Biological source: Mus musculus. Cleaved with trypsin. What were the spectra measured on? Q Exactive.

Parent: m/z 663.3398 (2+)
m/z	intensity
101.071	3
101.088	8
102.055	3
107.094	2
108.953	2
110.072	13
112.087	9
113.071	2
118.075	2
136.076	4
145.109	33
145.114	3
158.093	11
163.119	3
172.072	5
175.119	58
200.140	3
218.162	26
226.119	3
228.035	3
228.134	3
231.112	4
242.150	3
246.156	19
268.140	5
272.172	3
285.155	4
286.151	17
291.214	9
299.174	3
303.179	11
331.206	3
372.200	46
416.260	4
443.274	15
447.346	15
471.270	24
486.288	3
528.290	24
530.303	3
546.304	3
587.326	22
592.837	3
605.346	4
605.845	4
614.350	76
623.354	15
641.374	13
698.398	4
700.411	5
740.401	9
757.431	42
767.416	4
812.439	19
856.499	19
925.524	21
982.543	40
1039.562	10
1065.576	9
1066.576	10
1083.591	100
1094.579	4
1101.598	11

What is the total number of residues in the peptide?
It contains 11 residues.

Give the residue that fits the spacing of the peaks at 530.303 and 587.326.
Gap 57.023: glycine (G), residue mass 57.021.

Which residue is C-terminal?
The residue is arginine (R).

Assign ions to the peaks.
{"y1": 175.12, "y3": 416.26, "y4": 530.30, "y5": 587.33, "y6": 700.41, "y7": 757.43, "y8": 856.50, "b1": 246.16, "b2": 303.18, "y1-NH3": 158.09, "y2-NH3": 286.15, "y7-NH3": 740.40, "y10-H3PO4": 982.54, "b3-H3PO4": 372.20, "b4-H3PO4": 471.27, "b5-H3PO4": 528.29, "b6-H3PO4": 641.37, "b7-H3PO4": 698.40, "b8-H3PO4": 812.44, "b9-H3PO4": 925.52, "a1": 218.16, "prec-H3PO4++": 614.35, "GN internal": 172.07, "NL-CO internal": 200.14, "NL internal": 228.13, "LQ internal": 242.15, "IGN internal": 285.16, "immonium Q": 101.07, "immonium R-NH3": 112.09, "whole tag": 145.11}

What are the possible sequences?
(+144.10)-TGS(+79.97)VGIGNLQR (confidence 99%)

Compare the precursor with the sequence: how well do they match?
Error in ppm: +2.1 (calculated m/z 663.3384).

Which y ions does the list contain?
y1, y3, y4, y5, y6, y7 and y8.

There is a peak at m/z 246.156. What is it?
Ion: b1. m/z: 246.156. Corresponds to the first residue (T), charge 1+.

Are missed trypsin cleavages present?
No missed cleavages.